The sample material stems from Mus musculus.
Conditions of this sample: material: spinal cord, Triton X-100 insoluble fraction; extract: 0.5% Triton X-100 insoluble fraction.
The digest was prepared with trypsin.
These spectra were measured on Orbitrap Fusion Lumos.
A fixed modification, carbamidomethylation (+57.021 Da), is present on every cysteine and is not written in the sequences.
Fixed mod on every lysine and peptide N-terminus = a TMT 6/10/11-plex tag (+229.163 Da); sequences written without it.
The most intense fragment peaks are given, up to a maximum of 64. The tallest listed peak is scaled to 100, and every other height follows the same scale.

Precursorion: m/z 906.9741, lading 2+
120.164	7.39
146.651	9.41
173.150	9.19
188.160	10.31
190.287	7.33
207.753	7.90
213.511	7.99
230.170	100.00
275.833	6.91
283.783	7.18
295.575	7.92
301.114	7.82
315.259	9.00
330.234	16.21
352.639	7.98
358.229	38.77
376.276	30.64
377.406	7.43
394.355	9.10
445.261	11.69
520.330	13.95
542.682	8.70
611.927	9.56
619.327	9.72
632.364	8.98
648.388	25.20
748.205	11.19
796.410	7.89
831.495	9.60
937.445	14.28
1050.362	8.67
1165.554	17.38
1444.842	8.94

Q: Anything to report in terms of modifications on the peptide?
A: No modifications to list.

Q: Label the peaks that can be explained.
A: 230.170 intact tag; 358.229 b1; 376.276 y1; 648.388 y4; 1165.554 b10; 330.234 a1; 937.445 b8; 520.330 y3; 445.261 b2; 619.327 b4; 301.114 DQG internal

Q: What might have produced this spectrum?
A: QSSSSGSSIDQGSK [high, 99%]

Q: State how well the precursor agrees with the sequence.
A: Theory gives m/z 906.9706; the error is then +3.8 ppm.

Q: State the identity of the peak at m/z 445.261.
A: The m/z 445.261 peak is b2, meaning the first 2 residues (QS), charge 1+.

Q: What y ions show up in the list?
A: y1, y3 and y4.